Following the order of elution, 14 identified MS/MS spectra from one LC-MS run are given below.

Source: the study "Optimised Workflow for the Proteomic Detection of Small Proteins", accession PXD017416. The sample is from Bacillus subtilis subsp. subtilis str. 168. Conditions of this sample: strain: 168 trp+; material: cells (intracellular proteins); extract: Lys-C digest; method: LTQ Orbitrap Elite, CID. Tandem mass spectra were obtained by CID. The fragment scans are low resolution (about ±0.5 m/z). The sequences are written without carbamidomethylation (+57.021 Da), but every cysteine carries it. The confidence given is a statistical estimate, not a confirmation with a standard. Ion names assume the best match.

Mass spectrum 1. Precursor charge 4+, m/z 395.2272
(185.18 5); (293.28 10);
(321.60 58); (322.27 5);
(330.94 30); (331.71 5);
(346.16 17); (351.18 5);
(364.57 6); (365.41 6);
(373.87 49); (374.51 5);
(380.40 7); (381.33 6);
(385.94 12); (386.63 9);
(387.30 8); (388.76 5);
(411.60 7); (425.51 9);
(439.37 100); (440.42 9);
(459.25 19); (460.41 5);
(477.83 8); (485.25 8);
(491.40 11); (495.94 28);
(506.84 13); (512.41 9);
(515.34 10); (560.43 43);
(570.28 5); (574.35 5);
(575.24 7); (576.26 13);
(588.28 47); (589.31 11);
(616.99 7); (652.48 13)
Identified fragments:
- 346.16: y3
- 459.25: y4
- 588.28: y5
- 351.18: y6^2+
- 485.25: b4
- 321.60: b5^2+
- 439.37: b7^2+
- 293.28: b7^3+
- 495.94: b8^2+
- 330.94: b8^3+
- 560.43: b9^2+
- 373.87: b9^3+
- 616.99: b10^2+
- 652.48: b11^2+
- 570.28: y5-H2O
- 460.41: y4 iso1
- 589.31: y5 iso1
Suggested sequence: RVNDRHVIEIAQK
Chance of being right: 99%
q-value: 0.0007 | Protein: 1-(5-phosphoribosyl)-5-[(5-phosphoribosylamino)methylideneamino] imidazole-4-carboxamide isomerase (hisA, O35006) | Neutral mass: 1576.880 Da | Order taken from the database: R1-D4, H6-V7, Q12-K13

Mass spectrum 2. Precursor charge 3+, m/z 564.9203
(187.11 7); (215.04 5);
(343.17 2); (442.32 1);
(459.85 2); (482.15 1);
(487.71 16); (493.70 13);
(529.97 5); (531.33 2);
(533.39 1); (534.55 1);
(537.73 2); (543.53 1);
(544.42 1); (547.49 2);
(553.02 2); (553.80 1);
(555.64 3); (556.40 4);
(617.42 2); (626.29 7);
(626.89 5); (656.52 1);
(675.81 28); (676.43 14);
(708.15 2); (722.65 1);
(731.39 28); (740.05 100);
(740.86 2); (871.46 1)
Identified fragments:
- 626.29: y10^2+
- 675.81: y11^2+
- 740.05: y12^2+
- 493.70: y12^3+
- 531.33: y13^3+
- 215.04: b2
- 487.71: y12-H2O^3+
- 187.11: a2
Suggested sequence: TLQVEGM[Oxidation]SCQHCVK
Chance of being right: 90%
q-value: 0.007 | Protein: Copper chaperone CopZ (copZ, O32221) | Neutral mass: 1691.739 Da | Order taken from the database: E5-K14

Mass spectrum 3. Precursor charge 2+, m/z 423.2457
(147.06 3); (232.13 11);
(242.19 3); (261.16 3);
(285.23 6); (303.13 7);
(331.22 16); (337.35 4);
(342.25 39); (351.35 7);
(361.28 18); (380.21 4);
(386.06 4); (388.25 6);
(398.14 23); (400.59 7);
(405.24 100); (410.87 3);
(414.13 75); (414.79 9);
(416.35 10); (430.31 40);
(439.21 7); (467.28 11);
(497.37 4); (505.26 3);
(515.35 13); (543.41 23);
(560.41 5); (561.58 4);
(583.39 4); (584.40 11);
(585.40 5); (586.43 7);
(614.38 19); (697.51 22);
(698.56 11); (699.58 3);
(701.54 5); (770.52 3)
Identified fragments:
- 331.22: y3
- 430.31: y4
- 543.41: y5
- 701.54: y7
- 351.35: y7^2+
- 303.13: b4
- 416.35: b5
- 515.35: b6
- 342.25: y7-H2O^2+
- 770.52: y8-H2O
- 285.23: b4-H2O
- 398.14: b5-H2O
- 497.37: b6-H2O
- 388.25: a5
- 586.43: a7
- 232.13: b3 or y2
- 614.38: y6 or b7
- 414.13: p-H2O^2+
Suggested sequence: GSSAIVVGR
Chance of being right: 99%
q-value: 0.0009 | Protein: Orotidine 5'-phosphate decarboxylase (pyrF, P25971) | Neutral mass: 844.477 Da | Order taken from the database: G1-S2, S3-A4, V7-R9

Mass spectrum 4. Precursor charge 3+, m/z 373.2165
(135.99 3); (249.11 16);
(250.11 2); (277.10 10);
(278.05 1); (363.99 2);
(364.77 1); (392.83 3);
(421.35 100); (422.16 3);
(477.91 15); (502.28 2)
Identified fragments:
- 392.83: y7^2+
- 421.35: y8^2+
- 477.91: y9^2+
- 277.10: b2
- 502.28: b5
- 249.11: a2
Suggested sequence: YLGPAREAIK
Chance of being right: 90%
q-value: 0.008 | Protein: Probable fructose-bisphosphate aldolase (fbaA, P13243) | Neutral mass: 1116.628 Da | Order taken from the database: P4-A5, R6-K10

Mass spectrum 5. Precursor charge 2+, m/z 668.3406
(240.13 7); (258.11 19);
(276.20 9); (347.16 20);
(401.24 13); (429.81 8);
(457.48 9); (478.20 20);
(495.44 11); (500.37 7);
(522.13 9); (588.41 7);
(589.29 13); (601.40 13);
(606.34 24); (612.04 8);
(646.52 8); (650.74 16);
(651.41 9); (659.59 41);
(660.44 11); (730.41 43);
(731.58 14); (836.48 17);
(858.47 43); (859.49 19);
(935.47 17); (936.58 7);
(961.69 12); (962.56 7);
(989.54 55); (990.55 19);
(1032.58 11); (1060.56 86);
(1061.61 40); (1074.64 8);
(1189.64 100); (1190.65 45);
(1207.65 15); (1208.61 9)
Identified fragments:
- 276.20: y2
- 347.16: y3
- 478.20: y4
- 606.34: y5
- 836.48: y7
- 935.47: y8
- 612.04: y10^2+
- 401.24: b3
- 500.37: b4
- 601.40: b5
- 730.41: b6
- 858.47: b7
- 429.81: b7^2+
- 989.54: b8
- 495.44: b8^2+
- 1060.56: b9
- 1189.64: b10
- 258.11: y2-H2O
- 588.41: y5-H2O
- 589.29: y5-NH3
- 1074.64: y9-NH3
- 1032.58: a9
- 659.59: p-H2O^2+
- 731.58: b6 iso1
- 859.49: b7 iso1
- 936.58: y8 iso1
- 990.55: b8 iso1
- 1061.61: b9 iso1
- 1190.65: b10 iso1
Suggested sequence: LMRVTEQMAEK
Chance of being right: 99%
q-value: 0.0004 | Protein: Nucleoside diphosphate kinase (ndk, P31103) | Neutral mass: 1334.667 Da | Order taken from the database: M2-R3

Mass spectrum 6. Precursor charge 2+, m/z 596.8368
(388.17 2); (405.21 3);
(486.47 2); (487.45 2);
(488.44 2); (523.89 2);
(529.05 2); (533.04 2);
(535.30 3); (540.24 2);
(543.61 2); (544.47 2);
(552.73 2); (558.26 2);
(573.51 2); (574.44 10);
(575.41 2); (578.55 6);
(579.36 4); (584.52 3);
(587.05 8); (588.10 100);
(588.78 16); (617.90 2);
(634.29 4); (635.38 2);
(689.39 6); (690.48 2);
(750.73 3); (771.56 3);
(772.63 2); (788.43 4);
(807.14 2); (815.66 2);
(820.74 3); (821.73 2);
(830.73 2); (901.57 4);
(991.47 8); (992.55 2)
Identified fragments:
- 574.44: y5
- 689.39: y6
- 788.43: y7
- 901.57: y8
- 405.21: b3
- 588.10: p-H2O^2+
- 588.78: p-NH3^2+
- 575.41: y5 iso1
Suggested sequence: QYLVDALRSK
Chance of being right: 99%
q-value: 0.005 | Protein: Homoserine dehydrogenase (hom, P19582) | Neutral mass: 1191.659 Da | Order taken from the database: Q1-Y2, A6-K10

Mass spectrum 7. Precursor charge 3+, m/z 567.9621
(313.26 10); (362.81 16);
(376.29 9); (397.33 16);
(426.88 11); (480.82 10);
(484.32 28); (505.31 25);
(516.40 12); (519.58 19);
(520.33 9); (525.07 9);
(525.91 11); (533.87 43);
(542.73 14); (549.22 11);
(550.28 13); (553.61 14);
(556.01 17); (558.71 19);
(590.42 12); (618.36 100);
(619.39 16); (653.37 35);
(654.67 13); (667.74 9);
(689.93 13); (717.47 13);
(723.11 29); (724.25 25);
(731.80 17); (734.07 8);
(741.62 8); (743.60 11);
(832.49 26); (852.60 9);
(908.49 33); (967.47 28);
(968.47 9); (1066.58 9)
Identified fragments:
- 376.29: y4
- 505.31: y5
- 618.36: y6
- 717.47: y7
- 832.49: y8
- 480.82: y9^2+
- 516.40: y10^2+
- 743.60: y15^2+
- 542.73: b11^2+
- 653.37: b7-H2O
- 362.81: b8-H2O^2+
- 426.88: b9-H2O^2+
- 967.47: b10-H2O
- 1066.58: b11-H2O
- 533.87: b11-H2O^2+
- 590.42: b12-H2O^2+
- 734.07: b15-H2O^2+
- 484.32: b10-H2O^2+ or b5-NH3
- 619.39: y6 iso1
- 968.47: b10-H2O iso1
Suggested sequence: ESAGRGIAQDVLEASAK
Chance of being right: 99%
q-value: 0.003 | Protein: 2-isopropylmalate synthase (leuA, P94565) | Neutral mass: 1700.864 Da | Order taken from the database: E1-S2, A3-I7, A14-K17

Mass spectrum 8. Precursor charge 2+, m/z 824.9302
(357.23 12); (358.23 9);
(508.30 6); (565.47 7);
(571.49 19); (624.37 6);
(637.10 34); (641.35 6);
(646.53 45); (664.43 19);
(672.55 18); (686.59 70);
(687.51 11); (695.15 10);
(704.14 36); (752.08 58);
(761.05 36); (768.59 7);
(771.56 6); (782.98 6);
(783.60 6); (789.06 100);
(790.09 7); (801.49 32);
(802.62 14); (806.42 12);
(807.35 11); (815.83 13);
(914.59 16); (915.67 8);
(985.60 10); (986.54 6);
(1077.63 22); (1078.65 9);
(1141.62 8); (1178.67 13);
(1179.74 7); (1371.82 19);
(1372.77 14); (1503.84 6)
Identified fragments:
- 508.30: y4
- 664.43: y5
- 801.49: y6
- 914.59: y7
- 1077.63: y8
- 1178.67: y9
- 646.53: y10^2+
- 704.14: y11^2+
- 768.59: y12^2+
- 358.23: b3
- 985.60: b8
- 1141.62: b9
- 571.49: b9^2+
- 637.10: b10^2+
- 1371.82: b11
- 686.59: b11^2+
- 752.08: b12^2+
- 783.60: y6-H2O
- 695.15: y11-H2O^2+
- 815.83: p-H2O^2+
- 802.62: y6 iso1
- 915.67: y7 iso1
- 986.54: b8 iso1
- 1078.65: y8 iso1
- 1179.74: y9 iso1
- 1372.77: b11 iso1
Suggested sequence: IEDLTYLHRMVMK
Chance of being right: 99%
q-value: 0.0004 | Protein: UPF0435 protein YfkK (yfkK, O35019) | Neutral mass: 1647.846 Da | Order taken from the database: none

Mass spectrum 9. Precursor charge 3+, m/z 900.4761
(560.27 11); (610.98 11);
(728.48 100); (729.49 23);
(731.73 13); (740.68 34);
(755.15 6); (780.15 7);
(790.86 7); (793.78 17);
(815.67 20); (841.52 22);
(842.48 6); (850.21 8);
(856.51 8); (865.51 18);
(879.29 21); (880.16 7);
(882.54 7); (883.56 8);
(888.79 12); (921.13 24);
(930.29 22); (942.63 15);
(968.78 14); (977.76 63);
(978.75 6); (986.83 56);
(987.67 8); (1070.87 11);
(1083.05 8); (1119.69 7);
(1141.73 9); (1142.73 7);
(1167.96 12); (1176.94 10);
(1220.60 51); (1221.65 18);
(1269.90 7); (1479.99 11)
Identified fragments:
- 728.48: y7
- 841.52: y8
- 942.63: y9
- 1070.87: y10
- 1141.73: y11
- 1269.90: y12
- 1479.99: y14
- 740.68: y14^2+
- 790.86: y15^2+
- 1119.69: b10
- 560.27: b10^2+
- 1220.60: b11
- 610.98: b11^2+
- 780.15: b14^2+
- 815.67: b15^2+
- 879.29: b16^2+
- 930.29: b17^2+
- 986.83: b18^2+
- 1176.94: b22^2+
- 731.73: y14-H2O^2+
- 921.13: b17-H2O^2+
- 977.76: b18-H2O^2+
- 1167.96: b22-H2O^2+
- 729.49: y7 iso1
- 842.48: y8 iso1
- 1142.73: y11 iso1
- 1221.65: b11 iso1
Suggested sequence: AINRMGFEEATPIQAQTIPLGLSNK
Chance of being right: 90%
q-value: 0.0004 | Protein: DEAD-box ATP-dependent RNA helicase CshA (cshA, P96614) | Neutral mass: 2698.406 Da | Order taken from the database: A1-A10, P12-I13, P19-L22, S23-K25

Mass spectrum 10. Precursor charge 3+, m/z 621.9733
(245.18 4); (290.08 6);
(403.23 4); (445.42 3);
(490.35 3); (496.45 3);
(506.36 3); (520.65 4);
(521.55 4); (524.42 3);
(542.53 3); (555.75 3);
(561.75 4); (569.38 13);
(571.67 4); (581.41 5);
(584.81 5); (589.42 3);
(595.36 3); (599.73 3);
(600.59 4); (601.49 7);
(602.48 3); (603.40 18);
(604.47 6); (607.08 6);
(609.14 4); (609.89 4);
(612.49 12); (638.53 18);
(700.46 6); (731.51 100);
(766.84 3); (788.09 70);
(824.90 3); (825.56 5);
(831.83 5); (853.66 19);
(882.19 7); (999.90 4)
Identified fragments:
- 581.41: y10^2+
- 638.53: y11^2+
- 788.09: y13^2+
- 853.66: y14^2+
- 569.38: y14^3+
- 882.19: y15^2+
- 290.08: b3
- 403.23: b4
- 589.42: b5
- 445.42: b8^2+
- 731.51: y6 or y12^2+
Suggested sequence: TGMLWNADMIEEVARK
Chance of being right: 99%
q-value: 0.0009 | Protein: Hydroxymethylpyrimidine/phosphomethylpyrimidine kinase (thiD, O31620) | Neutral mass: 1862.898 Da | Order taken from the database: A7-D8, M9-K16

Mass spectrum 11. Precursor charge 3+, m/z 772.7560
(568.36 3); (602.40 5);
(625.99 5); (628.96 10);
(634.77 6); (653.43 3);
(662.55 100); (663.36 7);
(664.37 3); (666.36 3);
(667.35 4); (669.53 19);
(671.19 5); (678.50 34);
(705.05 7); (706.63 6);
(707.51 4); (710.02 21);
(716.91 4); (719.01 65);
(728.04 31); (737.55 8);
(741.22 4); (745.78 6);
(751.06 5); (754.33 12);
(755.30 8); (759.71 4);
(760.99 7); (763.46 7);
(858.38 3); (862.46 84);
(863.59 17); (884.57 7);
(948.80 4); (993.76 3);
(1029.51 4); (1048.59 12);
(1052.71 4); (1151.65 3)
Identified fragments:
- 602.40: y5
- 862.46: y7
- 1048.59: y9
- 716.91: y13^2+
- 884.57: b8
- 678.50: b13^2+
- 728.04: b14^2+
- 754.33: b7-NH3
- 1151.65: b11-H2O
- 669.53: b13-H2O^2+
- 719.01: b14-H2O^2+
- 863.59: y7 iso1
Suggested sequence: ETGRLTLLPSTVSVPYPVCVK
Chance of being right: 90%
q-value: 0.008 | Protein: 6-phosphogluconolactonase (pgl, O34499) | Neutral mass: 2315.246 Da | Order taken from the database: E1-L8, P9-V12, P15-Y16, P17-K21

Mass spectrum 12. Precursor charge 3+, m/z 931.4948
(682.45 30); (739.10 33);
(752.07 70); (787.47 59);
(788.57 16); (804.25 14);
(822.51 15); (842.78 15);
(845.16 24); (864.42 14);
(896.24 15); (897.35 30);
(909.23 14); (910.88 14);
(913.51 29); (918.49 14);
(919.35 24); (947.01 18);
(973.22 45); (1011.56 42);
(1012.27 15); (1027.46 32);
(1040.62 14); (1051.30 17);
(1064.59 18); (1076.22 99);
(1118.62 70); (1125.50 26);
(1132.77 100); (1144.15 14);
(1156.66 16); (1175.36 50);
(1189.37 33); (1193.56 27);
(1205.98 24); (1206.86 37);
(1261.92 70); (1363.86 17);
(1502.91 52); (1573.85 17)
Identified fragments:
- 1363.86: y12
- 682.45: y12^2+
- 739.10: y13^2+
- 845.16: y15^2+
- 918.49: y16^2+
- 947.01: y17^2+
- 1011.56: y18^2+
- 1076.22: y19^2+
- 1132.77: y20^2+
- 1189.37: y21^2+
- 896.24: b16^2+
Suggested sequence: ASEQLLEEGFIVLPYTSDDVVLARK
Chance of being right: 90%
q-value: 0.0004 | Protein: Thiazole synthase (thiG, O31618) | Neutral mass: 2791.463 Da | Order taken from the database: A1-Q4, I11-V12, P14-T16, S17-K25

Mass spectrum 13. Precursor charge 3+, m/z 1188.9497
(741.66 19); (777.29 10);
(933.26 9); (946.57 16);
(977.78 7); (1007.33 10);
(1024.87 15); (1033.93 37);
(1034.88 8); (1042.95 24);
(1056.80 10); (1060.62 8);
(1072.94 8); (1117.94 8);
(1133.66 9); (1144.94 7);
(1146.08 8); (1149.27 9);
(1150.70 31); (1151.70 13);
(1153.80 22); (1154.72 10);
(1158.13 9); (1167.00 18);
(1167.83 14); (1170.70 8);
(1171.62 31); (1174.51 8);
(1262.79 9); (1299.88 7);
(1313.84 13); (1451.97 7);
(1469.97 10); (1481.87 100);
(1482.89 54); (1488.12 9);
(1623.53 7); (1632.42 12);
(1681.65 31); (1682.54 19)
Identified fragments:
- 946.57: y9
- 1150.70: y11
- 1313.84: y12
- 1481.87: y14
- 741.66: y14^2+
- 1056.80: b10
- 1171.62: b11
- 1299.88: b12
- 1469.97: b14
- 1007.33: b19^2+
- 1042.95: b20^2+
- 1681.65: b32^2+
- 1153.80: b11-H2O
- 1033.93: b20-H2O^2+
- 1117.94: b22-H2O^2+
- 777.29: y15^2+ or b15-H2O^2+
- 1133.66: y22^2+ or y11-NH3
- 1151.70: y11 iso1
- 1154.72: b11-H2O iso1
- 1482.89: y14 iso1
Suggested sequence: TSIETIRAALDQGITLIDTAPAYGFGQSEEIVGK
Chance of being right: 90%
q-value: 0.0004 | Protein: Aldo-keto reductase YhdN (yhdN, P80874) | Neutral mass: 3563.827 Da | Order taken from the database: T1-L10, G13-I14, T15-T19, P21-A22, G24-F25, G26-V32, G33-K34

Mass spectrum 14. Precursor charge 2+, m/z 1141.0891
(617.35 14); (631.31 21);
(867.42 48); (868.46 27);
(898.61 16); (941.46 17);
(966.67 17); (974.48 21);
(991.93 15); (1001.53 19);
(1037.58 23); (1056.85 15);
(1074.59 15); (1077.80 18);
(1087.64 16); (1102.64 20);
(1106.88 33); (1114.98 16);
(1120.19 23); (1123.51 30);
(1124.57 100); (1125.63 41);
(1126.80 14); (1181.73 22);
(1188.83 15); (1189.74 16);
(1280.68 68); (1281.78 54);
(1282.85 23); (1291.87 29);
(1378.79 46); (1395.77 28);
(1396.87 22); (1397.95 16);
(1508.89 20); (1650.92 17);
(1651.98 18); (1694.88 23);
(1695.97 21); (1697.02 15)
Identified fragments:
- 631.31: y6
- 867.42: y8
- 966.67: y9
- 1037.58: y10
- 1124.57: y11
- 1280.68: y13
- 1395.77: y14
- 1508.89: y15
- 1694.88: y17
- 941.46: y19^2+
- 1001.53: b10
- 1650.92: b17
- 1125.63: y11 iso1
- 1281.78: y13 iso1
- 1396.87: y14 iso1
- 1651.98: b17 iso1
- 1695.97: y17 iso1
Suggested sequence: AVETSVGELDGVSAVHVNLEAGK
Chance of being right: 99%
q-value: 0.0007 | Protein: Copper chaperone CopZ (copZ, O32221) | Neutral mass: 2280.164 Da | Order taken from the database: A1-T4, S5-V6, G7-E8, G11-V12, H16-V17, N18-K23